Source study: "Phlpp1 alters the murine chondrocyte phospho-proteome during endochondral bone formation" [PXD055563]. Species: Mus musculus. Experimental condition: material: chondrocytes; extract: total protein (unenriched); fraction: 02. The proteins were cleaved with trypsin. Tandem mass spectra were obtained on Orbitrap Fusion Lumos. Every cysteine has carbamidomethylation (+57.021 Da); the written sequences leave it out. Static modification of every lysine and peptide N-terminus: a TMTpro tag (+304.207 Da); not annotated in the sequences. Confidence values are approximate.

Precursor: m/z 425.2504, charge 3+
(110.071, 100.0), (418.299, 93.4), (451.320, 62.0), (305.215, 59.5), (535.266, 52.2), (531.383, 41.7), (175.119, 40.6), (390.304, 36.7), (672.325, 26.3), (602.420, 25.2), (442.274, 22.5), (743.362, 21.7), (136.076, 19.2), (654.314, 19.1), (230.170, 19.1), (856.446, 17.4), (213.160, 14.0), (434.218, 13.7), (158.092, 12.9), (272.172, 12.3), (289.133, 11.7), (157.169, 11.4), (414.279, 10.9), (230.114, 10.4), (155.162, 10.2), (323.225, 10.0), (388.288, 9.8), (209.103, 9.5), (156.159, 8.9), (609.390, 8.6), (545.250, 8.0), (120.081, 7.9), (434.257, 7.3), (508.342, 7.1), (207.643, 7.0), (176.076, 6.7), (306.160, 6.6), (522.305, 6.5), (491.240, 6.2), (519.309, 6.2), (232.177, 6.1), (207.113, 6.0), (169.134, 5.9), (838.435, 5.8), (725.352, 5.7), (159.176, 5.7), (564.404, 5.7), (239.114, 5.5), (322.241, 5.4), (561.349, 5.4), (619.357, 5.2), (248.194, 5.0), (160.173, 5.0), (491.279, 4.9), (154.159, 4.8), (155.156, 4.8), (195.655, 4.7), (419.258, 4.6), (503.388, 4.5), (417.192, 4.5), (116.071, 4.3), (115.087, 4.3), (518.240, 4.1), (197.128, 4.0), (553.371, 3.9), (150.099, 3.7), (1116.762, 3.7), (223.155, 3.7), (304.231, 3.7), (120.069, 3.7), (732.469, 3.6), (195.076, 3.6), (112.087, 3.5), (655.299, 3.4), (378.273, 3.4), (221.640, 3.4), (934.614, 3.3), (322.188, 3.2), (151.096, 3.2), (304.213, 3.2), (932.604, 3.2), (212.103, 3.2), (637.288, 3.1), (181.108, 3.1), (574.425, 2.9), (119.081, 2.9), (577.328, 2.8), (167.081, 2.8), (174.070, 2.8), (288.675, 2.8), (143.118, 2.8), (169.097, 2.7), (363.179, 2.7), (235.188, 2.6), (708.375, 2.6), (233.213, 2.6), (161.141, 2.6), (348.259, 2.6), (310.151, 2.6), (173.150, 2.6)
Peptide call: IIAHTQMR
Reliability: 99%
Next best: n/a
Mods: only the fixed ones
Elemental formula: C49[13C]7H97N15[15N]2O14S
Error: -0.3 ppm
Matched intensity: 59%
Backbone bonds with an ion: 7 of 7
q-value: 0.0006
Protein: Large ribosomal subunit protein uL3 (Rpl3, P27659)
Position in protein: 162-169
Protein's organism: Mus musculus
Neutral mass: 1272.729 Da
Residues whose order the peaks leave open: none
Fragment annotation: 110.071 -> imm H | 112.087 -> imm R-NH3 | 158.092 -> y1-NH3 | 175.119 -> y1 | 181.108 -> int AH-CO | 209.103 -> int AH | 212.103 -> int TQ-H2O | 230.114 -> int TQ | 239.114 -> int HT | 289.133 -> y2-NH3 | 305.215 -> whole tag | 306.160 -> y2 | 310.151 -> int AHT | 322.188 -> int IAH | 363.179 -> y6-H2O++ | 390.304 -> a1 | 417.192 -> y3-NH3 | 418.299 -> b1 | 434.218 -> y3 | 503.388 -> a2 | 518.240 -> y4-NH3 | 531.383 -> b2 | 535.266 -> y4 | 574.425 -> a3 | 602.420 -> b3 | 654.314 -> y5-H2O | 655.299 -> y5-NH3 | 672.325 -> y5 | 725.352 -> y6-H2O | 743.362 -> y6 | 838.435 -> y7-H2O | 856.446 -> y7